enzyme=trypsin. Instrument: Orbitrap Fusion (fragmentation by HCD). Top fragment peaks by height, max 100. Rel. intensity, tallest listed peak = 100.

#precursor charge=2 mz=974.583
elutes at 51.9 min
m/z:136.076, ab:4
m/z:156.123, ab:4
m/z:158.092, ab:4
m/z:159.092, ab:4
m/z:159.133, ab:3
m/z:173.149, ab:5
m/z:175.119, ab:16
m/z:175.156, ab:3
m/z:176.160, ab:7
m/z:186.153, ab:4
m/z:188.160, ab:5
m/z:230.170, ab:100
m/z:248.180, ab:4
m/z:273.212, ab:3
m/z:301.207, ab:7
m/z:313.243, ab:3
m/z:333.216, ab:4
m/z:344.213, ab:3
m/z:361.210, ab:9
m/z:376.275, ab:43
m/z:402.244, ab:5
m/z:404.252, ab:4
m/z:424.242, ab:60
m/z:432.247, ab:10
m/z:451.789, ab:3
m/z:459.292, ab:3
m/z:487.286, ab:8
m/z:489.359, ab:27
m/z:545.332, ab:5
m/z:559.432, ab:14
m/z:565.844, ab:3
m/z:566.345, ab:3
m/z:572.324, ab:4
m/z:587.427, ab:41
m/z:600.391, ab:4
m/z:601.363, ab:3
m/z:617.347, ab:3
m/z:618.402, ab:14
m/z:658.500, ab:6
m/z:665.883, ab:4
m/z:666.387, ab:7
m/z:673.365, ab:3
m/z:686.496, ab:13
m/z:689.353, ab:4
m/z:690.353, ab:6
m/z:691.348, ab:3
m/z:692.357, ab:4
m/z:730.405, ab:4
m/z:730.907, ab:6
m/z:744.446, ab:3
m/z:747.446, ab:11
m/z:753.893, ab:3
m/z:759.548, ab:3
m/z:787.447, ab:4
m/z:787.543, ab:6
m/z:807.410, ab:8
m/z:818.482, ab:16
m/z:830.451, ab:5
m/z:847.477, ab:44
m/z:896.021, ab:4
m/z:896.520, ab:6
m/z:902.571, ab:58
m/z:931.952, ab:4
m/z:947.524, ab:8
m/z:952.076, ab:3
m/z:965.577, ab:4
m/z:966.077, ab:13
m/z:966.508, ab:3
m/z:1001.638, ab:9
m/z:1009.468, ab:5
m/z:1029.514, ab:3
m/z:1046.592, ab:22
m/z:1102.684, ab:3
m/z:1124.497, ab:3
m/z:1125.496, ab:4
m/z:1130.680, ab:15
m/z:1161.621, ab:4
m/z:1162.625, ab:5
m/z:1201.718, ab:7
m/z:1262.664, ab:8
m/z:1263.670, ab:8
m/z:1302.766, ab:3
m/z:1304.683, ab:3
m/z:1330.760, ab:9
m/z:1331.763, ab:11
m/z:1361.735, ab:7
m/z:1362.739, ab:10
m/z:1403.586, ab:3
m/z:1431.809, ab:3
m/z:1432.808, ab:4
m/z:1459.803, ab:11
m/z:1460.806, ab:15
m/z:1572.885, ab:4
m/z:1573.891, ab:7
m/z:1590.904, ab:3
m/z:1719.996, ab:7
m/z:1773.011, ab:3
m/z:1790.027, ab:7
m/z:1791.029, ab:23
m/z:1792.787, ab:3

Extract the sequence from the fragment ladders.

At charge 2+, a precursor m/z of 974.583 gives a neutral mass of 1947.151 Da.

y ions: C-terminus first, starting mass water plus a proton (19.018):
y1 376.275: +357.257 = K(+229.16)
y2 489.359: +113.084 = L/I
y3 618.402: +129.043 = E
y4 747.446: +129.044 = E
y5 818.482: +71.036 = A
y6 947.524: +129.042 = E
y7 1046.592: +99.068 = V
y8 1161.621: +115.029 = D
y9 1262.664: +101.043 = T
y10 1361.735: +99.071 = V
Beyond the last y ion, up to the whole peptide (MH+): 586.42 = K(+229.16) with the terminal +229.16

b series from the N-terminal end, starting value H+ (1.007):
b1 587.427: +586.420 = K(+229.16) with the terminal +229.16
b2 686.496: +99.069 = V
b3 787.543: +101.047 = T
b4 902.571: +115.028 = D
b5 1001.638: +99.067 = V
b6 1130.680: +129.042 = E
b7 1201.718: +71.038 = A
b8 1330.760: +129.042 = E
b9 1459.803: +129.043 = E
b10 1572.885: +113.082 = L/I
The gap from the last b ion to the whole peptide (MH+, less water) is 357.26, which corresponds to K(+229.16)

The peptide matched here is [+229.1629]-K[+229.1629]VTDVEAEELK[+229.1629]; its mass is calculated as 1947.150 Da. The steps do not tell L from I, so the letters chosen there are not shown by the ladders.

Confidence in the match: firm, 99%
Fragment assignments: {"y1 +K[+229.1629]": 376.275, "y2 +L": 489.359, "y3 +E": 618.402, "y4 +E": 747.446, "y5 +A": 818.482, "y6 +E": 947.524, "y7 +V": 1046.592, "y8 +D": 1161.621, "y9 +T": 1262.664, "y10 +V": 1361.735, "b1 +[+229.1629]-K[+229.1629]": 587.427, "b2 +V": 686.496, "b3 +T": 787.543, "b4 +D": 902.571, "b5 +V": 1001.638, "b6 +E": 1130.680, "b6^2+": 565.844, "b7 +A": 1201.718, "b7^2+": 601.363, "b8 +E": 1330.760, "b8^2+": 665.883, "b9 +E": 1459.803, "b9^2+": 730.405, "b10 +L": 1572.885, "y3-H2O": 600.391, "a1": 559.432, "a2": 658.500, "a3": 759.548, "a6": 1102.684, "a8": 1302.766, "a9": 1431.809, "precursor-H2O^2+": 965.577, "cleaved tag": 230.170, "b6^2+ isotope": 566.345, "b9^2+ isotope": 730.907, "y8 isotope": 1162.625, "y9 isotope": 1263.670, "b8 isotope": 1331.763, "y10 isotope": 1362.739, "a9 isotope": 1432.808, "b9 isotope": 1460.806, "b10 isotope": 1573.891}